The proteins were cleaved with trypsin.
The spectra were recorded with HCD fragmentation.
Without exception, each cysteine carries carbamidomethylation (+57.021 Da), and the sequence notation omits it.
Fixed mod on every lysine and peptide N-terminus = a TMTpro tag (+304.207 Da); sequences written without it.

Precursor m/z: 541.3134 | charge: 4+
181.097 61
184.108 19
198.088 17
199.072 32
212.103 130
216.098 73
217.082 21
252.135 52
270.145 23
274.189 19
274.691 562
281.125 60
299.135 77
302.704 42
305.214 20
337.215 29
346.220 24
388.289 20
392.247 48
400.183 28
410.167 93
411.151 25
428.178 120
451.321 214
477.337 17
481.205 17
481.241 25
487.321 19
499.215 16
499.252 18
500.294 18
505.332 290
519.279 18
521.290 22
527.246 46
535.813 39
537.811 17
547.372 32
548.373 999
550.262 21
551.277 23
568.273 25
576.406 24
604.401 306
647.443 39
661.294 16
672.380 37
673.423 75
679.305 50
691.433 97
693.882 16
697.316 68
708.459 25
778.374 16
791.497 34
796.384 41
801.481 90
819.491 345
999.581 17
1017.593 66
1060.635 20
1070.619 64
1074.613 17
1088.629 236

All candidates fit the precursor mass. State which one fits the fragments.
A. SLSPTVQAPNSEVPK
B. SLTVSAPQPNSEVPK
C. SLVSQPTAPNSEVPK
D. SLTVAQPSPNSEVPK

(C)
Match counts for b and y ions: 10 for A, 9 for B, 14 for C and 10 for D.

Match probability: 0.99
Assigned peaks: 184.108: int. PN-CO | 198.088: int. SQ-H2O | 199.072: int. SE-H2O | 212.103: int. PN | 216.098: int. SQ | 217.082: int. SE | 252.135: int. PTA-H2O | 270.145: int. PTA | 274.691: y2^2 | 281.125: int. PNS-H2O | 299.135: int. PNS | 305.214: whole tag | 392.247: b1 | 428.178: int. PNSE | 451.321: y1 | 477.337: a2 | 481.241: int. PTAPN | 487.321: b2-H2O | 505.332: b2 | 527.246: int. PNSEV | 537.811: y7^2 | 548.373: y2 | 568.273: int. PTAPNS | 576.406: a3 | 604.401: b3 | 647.443: y3 | 672.380: y10^2 | 673.423: b4-H2O | 691.433: b4 | 791.497: a5 | 801.481: b5-H2O | 819.491: b5 | 999.581: b7-H2O | 1017.593: b7 | 1060.635: a8 | 1070.619: b8-H2O | 1074.613: y7 | 1088.629: b8